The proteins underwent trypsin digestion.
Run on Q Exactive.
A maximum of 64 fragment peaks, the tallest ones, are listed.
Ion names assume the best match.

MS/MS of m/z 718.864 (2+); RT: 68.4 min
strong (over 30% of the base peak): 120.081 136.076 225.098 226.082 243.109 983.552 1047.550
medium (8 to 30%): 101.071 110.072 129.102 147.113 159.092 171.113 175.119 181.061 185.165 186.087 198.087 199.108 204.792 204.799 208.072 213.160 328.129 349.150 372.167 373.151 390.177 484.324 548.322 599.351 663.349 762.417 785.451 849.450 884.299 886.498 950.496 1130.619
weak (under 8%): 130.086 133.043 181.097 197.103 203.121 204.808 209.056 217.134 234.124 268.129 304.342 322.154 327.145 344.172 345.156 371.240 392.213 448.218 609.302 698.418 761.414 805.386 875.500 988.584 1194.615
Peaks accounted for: {"175.119": "y1 +R", "322.154": "y2 +M[Oxidation]", "548.322": "y4 +LI", "663.349": "y5 +D", "762.417": "y6 +V", "849.450": "y7 +S", "950.496": "y8 +T", "1047.550": "y9 +P", "1194.615": "y10 +F", "243.109": "b2 +QN", "390.177": "b3 +F", "371.240": "y3-CH4SO", "484.324": "y4-CH4SO", "599.351": "y5-CH4SO", "698.418": "y6-CH4SO", "785.451": "y7-CH4SO", "886.498": "y8-CH4SO", "983.552": "y9-CH4SO", "1130.619": "y10-CH4SO", "225.098": "b2-H2O", "226.082": "b2-NH3", "372.167": "b3-H2O", "373.151": "b3-NH3", "101.071": "a1", "171.113": "int(PT-CO)", "181.097": "int(PT-H2O)", "199.108": "int(PT)", "120.081": "imm(F)"}
Best candidate: QNFPTSVDLIM[Oxidation]R - 99%
Modifications: oxidation on M11 | Theoretical neutral mass: 1435.7130 Da | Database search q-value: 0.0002